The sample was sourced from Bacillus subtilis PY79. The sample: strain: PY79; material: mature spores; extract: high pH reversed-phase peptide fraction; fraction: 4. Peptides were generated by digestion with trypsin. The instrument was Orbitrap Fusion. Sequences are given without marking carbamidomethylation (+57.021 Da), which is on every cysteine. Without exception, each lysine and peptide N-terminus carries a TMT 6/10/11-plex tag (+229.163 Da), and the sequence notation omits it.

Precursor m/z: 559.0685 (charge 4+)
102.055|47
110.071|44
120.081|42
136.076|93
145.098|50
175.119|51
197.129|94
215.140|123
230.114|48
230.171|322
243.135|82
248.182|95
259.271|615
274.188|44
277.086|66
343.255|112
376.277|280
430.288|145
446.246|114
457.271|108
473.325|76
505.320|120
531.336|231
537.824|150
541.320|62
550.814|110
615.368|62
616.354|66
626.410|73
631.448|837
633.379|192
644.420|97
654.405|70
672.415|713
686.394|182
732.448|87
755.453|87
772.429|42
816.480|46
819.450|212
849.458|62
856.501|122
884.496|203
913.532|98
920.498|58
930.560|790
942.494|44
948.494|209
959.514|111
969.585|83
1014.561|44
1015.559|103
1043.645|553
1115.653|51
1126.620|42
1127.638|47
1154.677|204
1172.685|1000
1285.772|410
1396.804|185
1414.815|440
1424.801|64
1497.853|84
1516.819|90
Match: ISEIM[+15.9949]EIELPSDVRK
Posterior probability: 99%
Other candidates: -
PTMs: oxidation on M5
Molecular formula: C92[13C]8H171N21[15N]2O31S
Monoisotopic mass: 2232.2441 Da
Backbone bonds with an ion: 10 of 14
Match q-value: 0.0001
Protein match: Glycerol-3-phosphate dehydrogenase [NAD(P)+] (gpsA, P46919)
Species: Bacillus subtilis
Precursor neutral mass: 2232.245 Da
Annotation: {"1172.69": "y8", "631.45": "y3", "930.56": "y6", "672.42": "b4", "1043.65": "y7", "1414.82": "y10", "1285.77": "y9", "230.17": "cleaved tag", "376.28": "y1", "531.34": "a3", "819.45": "b5", "948.49": "b6", "1154.68": "y8-H2O", "884.50": "b6-CH4SO", "1396.80": "y10-H2O", "430.29": "b2", "215.14": "int. EI-CO", "343.26": "b1", "457.27": "y6-NH3²⁺", "913.53": "y6-NH3", "644.42": "a4", "755.45": "b5-CH4SO", "1497.85": "y11-CH4SO", "243.14": "int. EI", "654.41": "b4-H2O", "277.09": "int. M[+15.9949]E", "541.32": "b3-H2O", "920.50": "b14-H2O²⁺", "102.06": "imm(E)", "816.48": "y5-NH3", "772.43": "y11-H2O²⁺", "1126.62": "b8-CH4SO"}